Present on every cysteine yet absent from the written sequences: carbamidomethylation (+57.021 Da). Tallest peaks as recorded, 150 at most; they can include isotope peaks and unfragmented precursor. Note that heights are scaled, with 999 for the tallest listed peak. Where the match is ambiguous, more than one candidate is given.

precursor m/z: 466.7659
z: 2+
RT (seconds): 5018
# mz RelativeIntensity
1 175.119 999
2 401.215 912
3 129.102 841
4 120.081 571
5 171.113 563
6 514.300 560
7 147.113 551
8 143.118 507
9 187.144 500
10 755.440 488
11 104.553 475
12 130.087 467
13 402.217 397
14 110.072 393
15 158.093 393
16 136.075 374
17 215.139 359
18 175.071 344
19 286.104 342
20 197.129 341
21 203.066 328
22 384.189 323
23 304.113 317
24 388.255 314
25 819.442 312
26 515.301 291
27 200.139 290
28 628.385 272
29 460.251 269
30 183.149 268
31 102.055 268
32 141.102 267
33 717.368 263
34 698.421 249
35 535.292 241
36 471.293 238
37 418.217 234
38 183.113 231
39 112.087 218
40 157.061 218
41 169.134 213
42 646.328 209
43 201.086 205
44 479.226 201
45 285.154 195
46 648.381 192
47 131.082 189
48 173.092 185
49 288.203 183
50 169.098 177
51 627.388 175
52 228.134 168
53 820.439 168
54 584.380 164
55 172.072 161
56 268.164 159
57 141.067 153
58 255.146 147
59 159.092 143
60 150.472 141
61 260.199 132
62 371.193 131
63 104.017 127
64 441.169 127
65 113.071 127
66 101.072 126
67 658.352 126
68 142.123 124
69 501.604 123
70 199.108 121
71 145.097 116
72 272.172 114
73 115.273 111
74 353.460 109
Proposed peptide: LGNLM[Oxidation]GAIK [99%]
Modified residues: oxidation on M5
Precursor mass error: +1.2 ppm
Backbone bonds with an ion: 7 of 8
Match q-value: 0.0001
Organism: Bordetella bronchiseptica
Measured neutral mass: 931.517 Da
Ions assigned:
y1-18	129.102
y1-17	130.087
a2	143.118
y1	147.113
b2	171.113
y2	260.199
b3	285.154
y4	388.255
y5-64	471.293
y5	535.292
y6-64	584.380
y6	648.381
y7-64	698.421
y8-64	755.440
y8	819.442
y8 iso1	820.439

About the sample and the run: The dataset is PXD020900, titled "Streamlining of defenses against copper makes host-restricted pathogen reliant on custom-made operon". The specimen is from Bordetella bronchiseptica. The study examines how Bordetella species cope with copper excess. Bacteria grown in Stainer-Scholte medium with or without 2 mM CuSO4 were analysed by shotgun proteomics of soluble and insoluble fractions to find copper-induced proteins. Protein digestion was performed with trypsin. Recorded on Q Exactive.